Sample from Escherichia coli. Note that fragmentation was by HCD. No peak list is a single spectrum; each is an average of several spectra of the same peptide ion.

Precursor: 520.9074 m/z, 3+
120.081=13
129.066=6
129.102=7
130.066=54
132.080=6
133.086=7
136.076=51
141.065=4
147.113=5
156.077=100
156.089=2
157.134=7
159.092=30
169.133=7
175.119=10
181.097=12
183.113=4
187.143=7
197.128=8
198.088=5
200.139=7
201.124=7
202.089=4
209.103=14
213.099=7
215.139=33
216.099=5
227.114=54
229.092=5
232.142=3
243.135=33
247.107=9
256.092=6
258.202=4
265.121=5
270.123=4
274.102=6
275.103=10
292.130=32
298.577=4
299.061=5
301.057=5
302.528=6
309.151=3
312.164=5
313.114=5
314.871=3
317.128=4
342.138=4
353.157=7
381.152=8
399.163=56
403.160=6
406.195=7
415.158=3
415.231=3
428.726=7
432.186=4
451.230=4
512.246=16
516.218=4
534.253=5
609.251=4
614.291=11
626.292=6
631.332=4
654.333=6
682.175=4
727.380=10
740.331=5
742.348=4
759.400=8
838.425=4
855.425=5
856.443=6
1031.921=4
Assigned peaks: 136.076 [imm. Y], 156.077 [y1], 159.092 [imm. W], 198.088 [int TN-H2O], 209.103 [y2-H2O], 215.139 [a2], 216.099 [int TN], 227.114 [y2], 229.092 [int NN], 243.135 [b2], 292.130 [int YQ], 342.138 [y3], 381.152 [y4-H2O], 399.163 [y4], 406.195 [b3], 512.246 [y5], 516.218 [int WTNN], 534.253 [b4], 626.292 [y6], 740.331 [y7]
Suggested sequence: LEYQWTNNIGDAH (99%)
Matched intensity: 56%; Cleavages seen: 10 of 12; Organism: Escherichia coli